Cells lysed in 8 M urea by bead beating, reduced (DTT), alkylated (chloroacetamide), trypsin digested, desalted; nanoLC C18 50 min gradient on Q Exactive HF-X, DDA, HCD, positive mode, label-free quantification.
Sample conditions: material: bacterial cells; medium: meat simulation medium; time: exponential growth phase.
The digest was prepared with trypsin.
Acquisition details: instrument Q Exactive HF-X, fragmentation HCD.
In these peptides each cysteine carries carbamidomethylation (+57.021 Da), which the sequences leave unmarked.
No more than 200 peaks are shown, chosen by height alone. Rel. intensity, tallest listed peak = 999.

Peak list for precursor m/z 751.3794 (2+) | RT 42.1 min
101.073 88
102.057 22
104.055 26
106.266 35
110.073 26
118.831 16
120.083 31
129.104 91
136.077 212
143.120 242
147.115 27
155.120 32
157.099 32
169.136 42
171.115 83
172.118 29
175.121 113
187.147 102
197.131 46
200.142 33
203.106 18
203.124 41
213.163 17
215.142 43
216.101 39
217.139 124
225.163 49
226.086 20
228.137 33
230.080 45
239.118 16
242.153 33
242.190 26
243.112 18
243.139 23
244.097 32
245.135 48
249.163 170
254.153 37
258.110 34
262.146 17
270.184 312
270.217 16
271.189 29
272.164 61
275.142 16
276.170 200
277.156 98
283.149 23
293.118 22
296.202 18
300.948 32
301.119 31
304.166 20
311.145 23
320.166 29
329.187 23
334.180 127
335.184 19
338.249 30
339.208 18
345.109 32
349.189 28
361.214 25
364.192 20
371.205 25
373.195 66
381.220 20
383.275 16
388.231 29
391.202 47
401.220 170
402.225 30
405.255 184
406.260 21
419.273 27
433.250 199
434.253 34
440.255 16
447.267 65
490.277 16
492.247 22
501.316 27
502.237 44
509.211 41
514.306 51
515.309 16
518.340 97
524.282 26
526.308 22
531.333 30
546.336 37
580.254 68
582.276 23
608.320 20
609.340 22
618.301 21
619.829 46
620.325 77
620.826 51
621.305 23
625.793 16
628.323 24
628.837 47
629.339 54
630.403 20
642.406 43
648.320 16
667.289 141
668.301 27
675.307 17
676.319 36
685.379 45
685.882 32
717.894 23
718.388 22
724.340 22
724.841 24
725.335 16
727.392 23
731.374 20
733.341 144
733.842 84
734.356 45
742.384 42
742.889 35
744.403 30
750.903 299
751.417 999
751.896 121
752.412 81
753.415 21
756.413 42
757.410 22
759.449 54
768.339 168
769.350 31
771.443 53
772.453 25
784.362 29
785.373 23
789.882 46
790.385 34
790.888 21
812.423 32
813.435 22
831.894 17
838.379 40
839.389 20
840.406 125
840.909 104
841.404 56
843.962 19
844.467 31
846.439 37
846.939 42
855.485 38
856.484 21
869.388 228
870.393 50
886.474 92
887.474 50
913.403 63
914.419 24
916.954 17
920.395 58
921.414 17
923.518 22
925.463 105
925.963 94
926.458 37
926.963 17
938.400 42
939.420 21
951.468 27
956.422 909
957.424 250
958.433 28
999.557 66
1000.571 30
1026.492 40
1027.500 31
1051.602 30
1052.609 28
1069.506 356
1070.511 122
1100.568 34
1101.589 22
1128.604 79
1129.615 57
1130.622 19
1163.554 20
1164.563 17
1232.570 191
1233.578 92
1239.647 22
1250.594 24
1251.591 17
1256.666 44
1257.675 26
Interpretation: VGIYISTTSACSSR
Estimated confidence: very high, 99%
Molecular formula: C62H104N18O23S
Theoretical neutral mass: 1500.7242 Da
Source protein: Cysteine desulfurase family protein (RAK27_16265, A0AAW9JX89)
Position in protein: 313-326
Taxon: Carnobacterium maltaromaticum
Measured neutral mass: 1500.744 Da
Order not shown by the fragments: V1-G2, A10-C11
Fragment assignments: 956.422 y9, 1069.506 y10, 270.184 b3, 957.424 y9 M+1, 869.388 y8, 136.077 immonium Y, 433.250 b4, 1232.570 y11, 405.255 a4, 768.339 y7, 667.289 y6, 334.180 internal GIY, 1070.511 y10 M+1, 175.121 y1, 518.340 a5, 1233.578 y11 M+1, 129.104 a2, 580.254 y5, 447.267 internal GIYI, 870.393 y8 M+1, 546.336 b5, 434.253 b4 M+1, 157.099 b2, 271.189 b3 M+1, 958.433 y9 M+2, 349.189 y3, 242.190 a3, 406.260 a4 M+1, 364.192 internal YIS, 335.184 internal GIY M+1